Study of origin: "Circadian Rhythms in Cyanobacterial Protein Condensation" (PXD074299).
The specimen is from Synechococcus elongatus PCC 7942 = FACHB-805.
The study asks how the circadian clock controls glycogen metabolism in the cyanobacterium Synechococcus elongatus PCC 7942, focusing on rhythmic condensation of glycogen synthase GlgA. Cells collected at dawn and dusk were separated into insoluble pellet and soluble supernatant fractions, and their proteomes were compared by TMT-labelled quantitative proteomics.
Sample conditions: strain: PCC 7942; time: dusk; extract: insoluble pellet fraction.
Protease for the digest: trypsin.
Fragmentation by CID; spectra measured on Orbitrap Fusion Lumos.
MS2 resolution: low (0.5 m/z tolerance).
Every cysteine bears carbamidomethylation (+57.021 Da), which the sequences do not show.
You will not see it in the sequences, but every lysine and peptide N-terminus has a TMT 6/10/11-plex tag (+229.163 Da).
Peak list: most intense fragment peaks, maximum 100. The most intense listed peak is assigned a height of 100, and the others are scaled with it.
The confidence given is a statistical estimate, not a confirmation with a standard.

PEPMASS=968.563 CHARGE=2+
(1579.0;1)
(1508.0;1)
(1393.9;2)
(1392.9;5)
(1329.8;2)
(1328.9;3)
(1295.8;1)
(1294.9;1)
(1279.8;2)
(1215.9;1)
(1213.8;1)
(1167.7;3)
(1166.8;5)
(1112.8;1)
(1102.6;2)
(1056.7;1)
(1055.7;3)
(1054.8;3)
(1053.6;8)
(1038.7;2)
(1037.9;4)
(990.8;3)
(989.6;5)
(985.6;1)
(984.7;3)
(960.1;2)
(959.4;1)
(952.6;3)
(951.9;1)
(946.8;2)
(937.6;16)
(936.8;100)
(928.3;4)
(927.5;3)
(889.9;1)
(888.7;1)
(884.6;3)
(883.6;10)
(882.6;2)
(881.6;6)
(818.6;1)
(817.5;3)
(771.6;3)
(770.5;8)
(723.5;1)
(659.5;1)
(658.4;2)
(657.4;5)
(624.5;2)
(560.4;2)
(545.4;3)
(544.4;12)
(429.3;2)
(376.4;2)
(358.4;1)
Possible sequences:
1. QADLLITAGTVTM(+15.99)K, confident
Modified residues: oxidation on M13; Elemental formula: C79[13C]8H152N18[15N]2O26S; Calculated monoisotopic mass: 1935.1116 Da; Residues whose order the peaks leave open: Q1-D3, G9-T10, T12-M13
Matched peaks: 376.4 (y1), 624.5 (y3), 723.5 (y4), 881.6 (y6), 952.6 (y7), 1053.6 (y8), 1166.8 (y9), 1392.9 (y11), 544.4 (b3), 657.4 (b4), 770.5 (b5), 883.6 (b6), 984.7 (b7), 1055.7 (b8), 1294.9 (b11-H2O), 545.4 (b3 M+1), 658.4 (b4 M+1), 771.6 (b5 M+1), 882.6 (y6 M+1), 884.6 (b6 M+1), 985.6 (b7 M+1), 1056.7 (b8 M+1), 1167.7 (y9 M+1), 1393.9 (y11 M+1)